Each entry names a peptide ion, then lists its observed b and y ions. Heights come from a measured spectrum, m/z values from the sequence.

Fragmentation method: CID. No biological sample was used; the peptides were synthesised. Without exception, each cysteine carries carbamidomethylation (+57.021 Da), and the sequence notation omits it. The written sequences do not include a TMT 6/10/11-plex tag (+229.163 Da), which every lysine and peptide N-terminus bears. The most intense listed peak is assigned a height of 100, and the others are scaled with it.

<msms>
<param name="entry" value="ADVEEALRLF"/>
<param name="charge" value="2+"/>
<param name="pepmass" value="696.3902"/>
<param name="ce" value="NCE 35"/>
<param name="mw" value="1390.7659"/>
<masses>279.170 435.271 546.290 548.355 557.309 613.851 619.393 644.345 748.435 773.388 844.425 957.509</masses>
<heights>2 4 18 5 100 22 42 14 6 48 32 15</heights>
<ann>"y2+" "y3+" "y9++" "y4+" "b8++" "b9++" "y5+" "b4+" "y6+" "b5+" "b6+" "b7+"</ann>
</msms>

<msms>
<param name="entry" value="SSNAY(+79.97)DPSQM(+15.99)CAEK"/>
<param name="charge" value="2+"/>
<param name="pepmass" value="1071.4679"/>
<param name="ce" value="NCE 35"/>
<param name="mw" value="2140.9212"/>
<masses>376.276 505.318 518.277 576.355 589.314 736.386 832.344 883.422 947.371 1011.480 1044.424 1131.456 1195.565 1259.514 1310.592 1624.659 1766.660 1825.734</masses>
<heights>6 3 5 3 3 6 8 1 100 5 3 39 73 2 4 3 4 1</heights>
<ann>"y1+" "y2+" "b3+" "y3+" "b4+" "y4+" "b5+" "y5+" "b6+" "y6+" "b7+" "b8+" "y8+" "b9+" "y9+" "y11+" "b13+" "y13+"</ann>
</msms>

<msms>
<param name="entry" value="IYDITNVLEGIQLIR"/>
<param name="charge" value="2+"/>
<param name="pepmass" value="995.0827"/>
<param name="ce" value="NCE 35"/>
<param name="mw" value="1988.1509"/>
<masses>343.254 401.287 506.318 529.346 621.345 642.430 699.451 734.429 828.494 835.476 941.578 949.519 1040.646 1048.588 1154.689 1161.672 1255.737 1290.714 1347.736 1368.821 1460.820 1483.848 1588.878 1646.911 1701.962 1815.047</masses>
<heights>14 2 11 5 100 2 44 20 14 12 27 19 11 30 17 15 39 27 8 84 11 21 5 42 5 10</heights>
<ann>"b1+" "y3+" "b2+" "y4+" "b3+" "y5+" "y6+" "b4+" "y7+" "b5+" "y8+" "b6+" "y9+" "b7+" "y10+" "b8+" "y11+" "b9+" "b10+" "y12+" "b11+" "y13+" "b12+" "y14+" "b13+" "b14+"</ann>
</msms>

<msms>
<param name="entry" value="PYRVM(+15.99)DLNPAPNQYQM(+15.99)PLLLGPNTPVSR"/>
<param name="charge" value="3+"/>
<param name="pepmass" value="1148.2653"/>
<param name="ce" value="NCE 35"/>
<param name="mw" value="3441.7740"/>
<masses>458.272 504.263 617.826 632.375 666.353 701.871 770.416 807.419 827.437 871.448 940.521 952.980 1007.518 1017.009 1021.030 1053.605 1056.549 1090.527 1105.075 1120.602 1195.595 1218.639 1234.645 1252.137 1263.742 1276.152 1308.679 1337.190 1402.735 1410.777 1493.262 1538.836 1634.839 1701.899</masses>
<heights>10 14 10 5 5 29 29 5 100 5 52 19 14 33 57 24 5 62 29 14 24 10 43 43 71 19 71 10 48 14 5 10 5 5</heights>
<ann>"y4+" "b6++" "b8++" "y12++" "b9++" "b10++" "y7+" "b12++" "y8+" "b13++" "y9+" "b14++" "b6+" "b15++" "y18++" "y10+" "y19++" "b16++" "y20++" "b7+" "b18++" "y22++" "b8+" "b19++" "y12+" "y23++" "b20++" "b21++" "b10+" "y13+" "b24++" "y14+" "b27++" "y15+"</ann>
</msms>

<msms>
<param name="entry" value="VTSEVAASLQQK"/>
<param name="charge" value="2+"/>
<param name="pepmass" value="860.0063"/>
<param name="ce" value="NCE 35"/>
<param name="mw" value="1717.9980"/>
<masses>329.239 376.276 430.286 487.795 504.334 517.318 537.329 601.851 632.393 645.367 646.361 745.429 816.466 832.509 887.504 903.546 974.583 1073.652 1087.620 1202.694 1215.678 1289.726 1343.737 1390.774</masses>
<heights>25 25 15 9 28 14 1 2 36 1 74 96 67 66 50 56 100 46 4 12 18 18 10 40</heights>
<ann>"b1+" "y1+" "b2+" "y7++" "y2+" "b3+" "y8++" "y9++" "y3+" "y10++" "b4+" "b5+" "b6+" "y5+" "b7+" "y6+" "y7+" "y8+" "b9+" "y9+" "b10+" "y10+" "b11+" "y11+"</ann>
</msms>

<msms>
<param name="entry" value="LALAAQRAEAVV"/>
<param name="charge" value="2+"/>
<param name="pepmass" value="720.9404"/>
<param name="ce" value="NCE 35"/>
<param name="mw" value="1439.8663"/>
<masses>343.254 386.719 414.291 477.308 512.827 527.375 577.348 598.413 612.867 644.373 662.401 669.450 772.431 797.508 843.468 914.505 953.609 1024.646 1027.589 1098.627 1153.689 1224.726</masses>
<heights>13 3 18 10 4 16 51 21 68 4 100 9 4 10 13 22 1 2 17 31 2 5</heights>
<ann>"b1+" "y7++" "b2+" "b7++" "b8++" "b3+" "b9++" "b4+" "b10++" "y6+" "b11++" "b5+" "y7+" "b6+" "y8+" "y9+" "b7+" "b8+" "y10+" "y11+" "b9+" "b10+"</ann>
</msms>

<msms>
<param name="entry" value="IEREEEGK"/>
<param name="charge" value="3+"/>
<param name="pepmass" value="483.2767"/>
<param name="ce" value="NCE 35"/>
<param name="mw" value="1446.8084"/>
<masses>188.642 217.152 281.674 314.703 343.254 346.195 376.276 379.224 410.716 433.297 443.745 472.297 488.767 508.267 536.777 553.288 562.340 628.398 691.382 820.425 886.483</masses>
<heights>2 4 2 26 13 1 19 23 4 100 78 34 6 46 5 15 49 5 16 8 1</heights>
<ann>"y1++" "y2++" "y3++" "b3++" "b1+" "y4++" "y1+" "b4++" "y5++" "y2+" "b5++" "b2+" "y6++" "b6++" "b7++" "y7++" "y3+" "b3+" "y4+" "y5+" "b5+"</ann>
</msms>

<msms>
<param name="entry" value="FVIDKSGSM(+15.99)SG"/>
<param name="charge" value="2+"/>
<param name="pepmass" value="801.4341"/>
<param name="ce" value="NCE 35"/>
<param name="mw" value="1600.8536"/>
<masses>377.239 449.729 476.307 531.342 541.192 563.784 574.858 589.391 603.368 613.318 646.884 704.418 720.402 763.918 898.450 1013.477 1061.676 1126.561 1148.708 1205.729 1225.630 1292.761</masses>
<heights>24 2 37 17 3 1 14 36 10 15 29 100 26 28 59 12 6 14 2 1 8 3</heights>
<ann>"b1+" "y7++" "b2+" "b5++" "y6+" "y9++" "b6++" "b3+" "b7++" "y10++" "b8++" "b4+" "b9++" "b10++" "y7+" "y8+" "b5+" "y9+" "b6+" "b7+" "y10+" "b8+"</ann>
</msms>

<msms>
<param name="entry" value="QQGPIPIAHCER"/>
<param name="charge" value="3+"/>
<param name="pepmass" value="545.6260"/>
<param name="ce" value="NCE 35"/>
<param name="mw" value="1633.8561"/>
<masses>175.119 301.129 304.162 336.648 358.229 393.190 441.716 464.192 486.287 575.295 586.343 601.251 640.362 666.358 672.288 730.880 753.446 785.372 882.425 963.582 1034.620</masses>
<heights>1 4 1 4 7 2 100 7 18 1 4 18 1 1 26 5 68 7 39 2 2</heights>
<ann>"y1+" "y4++" "y2+" "y5++" "b1+" "y6++" "y7++" "y3+" "b2+" "y10++" "b9++" "y4+" "b4+" "b10++" "y5+" "b11++" "b5+" "y6+" "y7+" "b7+" "b8+"</ann>
</msms>

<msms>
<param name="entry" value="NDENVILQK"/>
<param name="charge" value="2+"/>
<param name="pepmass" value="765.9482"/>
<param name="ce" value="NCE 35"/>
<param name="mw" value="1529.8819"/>
<masses>344.213 376.276 459.240 504.334 588.283 594.345 617.418 702.326 730.502 801.394 829.571 914.478 943.614 1027.562 1072.656 1155.621 1187.683</masses>
<heights>18 52 100 53 36 3 94 51 71 76 22 86 38 52 67 36 18</heights>
<ann>"b1+" "y1+" "b2+" "y2+" "b3+" "y8++" "y3+" "b4+" "y4+" "b5+" "y5+" "b6+" "y6+" "b7+" "y7+" "b8+" "y8+"</ann>
</msms>